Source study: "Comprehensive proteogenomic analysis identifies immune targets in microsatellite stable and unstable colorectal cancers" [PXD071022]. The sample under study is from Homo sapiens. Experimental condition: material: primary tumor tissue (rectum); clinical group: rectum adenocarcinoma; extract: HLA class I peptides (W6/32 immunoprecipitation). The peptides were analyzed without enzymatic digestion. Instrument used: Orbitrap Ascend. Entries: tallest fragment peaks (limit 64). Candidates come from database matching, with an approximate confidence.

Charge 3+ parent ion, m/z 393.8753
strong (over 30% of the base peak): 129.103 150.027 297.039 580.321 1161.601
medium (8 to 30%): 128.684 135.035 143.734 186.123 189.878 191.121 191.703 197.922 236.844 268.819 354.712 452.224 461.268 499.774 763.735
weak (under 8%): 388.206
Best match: EENVKKNRY
How sure: very high, 99%
Lower-ranked matches: nothing close
Modified residues: none | Elemental formula: C50H82N16O17 | Monoisotopic mass: 1178.6044 Da | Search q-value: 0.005 | Observed mass: 1178.604 Da
Peak annotations: 354.712: y5^2, 452.224: y3, 461.268: y7^2, 499.774: b8^2, 580.321: y4